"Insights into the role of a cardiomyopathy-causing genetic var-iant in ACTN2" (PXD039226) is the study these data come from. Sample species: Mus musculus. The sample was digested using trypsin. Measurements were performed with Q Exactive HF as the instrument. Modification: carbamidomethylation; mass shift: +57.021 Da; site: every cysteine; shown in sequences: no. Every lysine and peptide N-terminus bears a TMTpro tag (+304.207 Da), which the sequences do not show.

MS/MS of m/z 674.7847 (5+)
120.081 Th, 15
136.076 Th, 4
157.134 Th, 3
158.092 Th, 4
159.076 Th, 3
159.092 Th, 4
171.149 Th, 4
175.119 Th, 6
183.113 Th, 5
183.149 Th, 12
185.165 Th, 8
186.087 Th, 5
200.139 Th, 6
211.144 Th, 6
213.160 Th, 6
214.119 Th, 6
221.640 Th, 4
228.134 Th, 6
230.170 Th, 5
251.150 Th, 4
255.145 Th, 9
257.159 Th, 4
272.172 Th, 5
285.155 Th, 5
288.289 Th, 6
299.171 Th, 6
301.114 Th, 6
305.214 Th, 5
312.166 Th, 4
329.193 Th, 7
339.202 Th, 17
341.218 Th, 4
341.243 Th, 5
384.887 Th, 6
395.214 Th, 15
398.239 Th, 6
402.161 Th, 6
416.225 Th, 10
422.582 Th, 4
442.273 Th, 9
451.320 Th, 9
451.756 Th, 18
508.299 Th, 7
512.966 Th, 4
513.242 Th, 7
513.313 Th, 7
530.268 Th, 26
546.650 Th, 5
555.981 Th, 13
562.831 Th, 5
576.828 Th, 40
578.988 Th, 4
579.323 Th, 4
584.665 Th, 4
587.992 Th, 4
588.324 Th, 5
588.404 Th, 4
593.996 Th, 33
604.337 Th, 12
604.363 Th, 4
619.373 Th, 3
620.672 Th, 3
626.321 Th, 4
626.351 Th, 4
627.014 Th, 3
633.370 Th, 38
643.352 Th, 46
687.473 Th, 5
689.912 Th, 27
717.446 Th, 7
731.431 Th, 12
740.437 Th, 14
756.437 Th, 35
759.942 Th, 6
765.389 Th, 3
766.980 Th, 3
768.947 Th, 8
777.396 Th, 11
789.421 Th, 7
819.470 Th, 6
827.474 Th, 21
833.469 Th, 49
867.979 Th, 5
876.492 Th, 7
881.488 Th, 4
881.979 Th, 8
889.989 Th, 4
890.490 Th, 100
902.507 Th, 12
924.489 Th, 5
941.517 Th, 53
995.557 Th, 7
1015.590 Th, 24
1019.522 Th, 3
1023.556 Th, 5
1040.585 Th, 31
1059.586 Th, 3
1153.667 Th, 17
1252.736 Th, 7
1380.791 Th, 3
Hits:
  HAFEIIHLLTGENPLQVLVNAIINSGPR (very strong, 99%)
Chemical formula: C147[13C]7H250N40[15N]2O42
Bond coverage: 26 of 27
Protein match: Small ribosomal subunit protein uS7 (Rps5, P97461)
Protein positions: 95-122
Measured neutral mass: 3368.887 Da
Order taken from the database: F3-E4
Ions assigned: [(120.081, "imm F"), (158.092, "y1-NH3"), (159.076, "internal-TG"), (175.119, "y1"), (183.149, "internal-PL-CO"), (185.165, "internal-VL-CO"), (186.087, "internal-NA"), (200.139, "internal-QV-CO"), (211.144, "internal-PL"), (213.160, "internal-VL"), (214.119, "internal-VN"), (221.640, "b1^2"), (228.134, "internal-QV"), (251.150, "internal-IH"), (255.145, "y2-NH3"), (257.159, "b2^2"), (272.172, "y2"), (285.155, "internal-VNA"), (299.171, "internal-NAI"), (301.114, "internal-GEN"), (305.214, "tag ion"), (312.166, "y3-NH3"), (329.193, "y3"), (339.202, "internal-PLQ"), (341.218, "internal-LQV"), (384.887, "b7^3"), (395.214, "b4^2"), (398.239, "internal-LVNA"), (402.161, "internal-TGEN"), (416.225, "y4"), (422.582, "b8^3"), (442.273, "b1"), (451.756, "b5^2"), (508.299, "b6^2"), (512.966, "b11^3"), (513.242, "y5-NH3"), (513.313, "b2"), (530.268, "y5"), (555.981, "b12^3"), (576.828, "b7^2"), (593.996, "b13^3"), (626.321, "y6-NH3"), (626.351, "b14^3"), (633.370, "b8^2"), (643.352, "y6"), (689.912, "b9^2"), (731.431, "b10-H2O^2"), (740.437, "b10^2"), (756.437, "y7"), (759.942, "b11-H2O^2"), (768.947, "b11^2"), (789.421, "b4"), (827.474, "y8"), (833.469, "b12^2"), (881.488, "b13-H2O^2"), (881.979, "b13-NH3^2"), (890.490, "b13^2"), (902.507, "b5"), (924.489, "y9-NH3"), (941.517, "y9"), (995.557, "b15^2"), (1015.590, "b6"), (1023.556, "y10-NH3"), (1040.585, "y10"), (1059.586, "b16^2"), (1153.667, "y11"), (1252.736, "y12"), (1380.791, "y13")]